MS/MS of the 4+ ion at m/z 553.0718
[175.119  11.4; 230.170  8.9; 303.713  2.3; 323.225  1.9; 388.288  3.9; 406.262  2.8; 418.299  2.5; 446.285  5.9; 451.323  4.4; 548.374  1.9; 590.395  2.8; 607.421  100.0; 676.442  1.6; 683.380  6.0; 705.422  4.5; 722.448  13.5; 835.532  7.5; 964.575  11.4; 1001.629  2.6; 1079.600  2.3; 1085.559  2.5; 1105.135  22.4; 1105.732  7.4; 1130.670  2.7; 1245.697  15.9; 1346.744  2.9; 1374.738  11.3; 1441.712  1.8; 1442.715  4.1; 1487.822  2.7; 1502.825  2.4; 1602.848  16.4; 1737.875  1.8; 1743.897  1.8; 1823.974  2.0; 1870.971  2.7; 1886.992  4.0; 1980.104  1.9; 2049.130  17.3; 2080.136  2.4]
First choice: [TMTpro]-TK[TMTpro]YEDEIN[Deamidated]K[TMTpro]R
Probability correct: 99%
Next best: none close
PTMs: a TMTpro tag on the N-terminus, a TMTpro tag on K2, deamidation on N8 and a TMTpro tag on K9
Formula: C79[13C]21H164N18[15N]6O30
Theoretical neutral mass: 2208.2572 Da
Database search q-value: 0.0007
Precursor neutral mass: 2208.258 Da
Order taken from the database: K2-Y3
Fragment assignments:
| m/z | ion |
|---|---|
| 607.421 | y2 |
| 1105.135 | prec++ |
| 1602.848 | b8 |
| 1245.697 | b5 |
| 722.448 | y3 |
| 964.575 | y5 |
| 175.119 | y1 |
| 1374.738 | b6 |
| 835.532 | y4 |
| 705.422 | y3-NH3 |
| 1346.744 | a6 |
| 590.395 | y2-NH3 |
| 406.262 | b1 |
| 1130.670 | b4 |
| 1487.822 | b7 |
| 1001.629 | b3 |
| 1079.600 | y6 |

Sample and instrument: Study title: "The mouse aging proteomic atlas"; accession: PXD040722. Organism of origin: Mus musculus. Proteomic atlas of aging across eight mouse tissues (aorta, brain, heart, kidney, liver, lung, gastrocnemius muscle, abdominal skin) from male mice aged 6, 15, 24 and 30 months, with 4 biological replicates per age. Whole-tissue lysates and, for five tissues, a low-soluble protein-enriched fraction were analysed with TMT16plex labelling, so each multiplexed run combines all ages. Conditions of this sample: strain: C57BL/6J; genotype: wild type; mixed in run: ages 6, 15, 24 and 30 months. Protease used: trypsin. Instrument of acquisition: Orbitrap Fusion Lumos.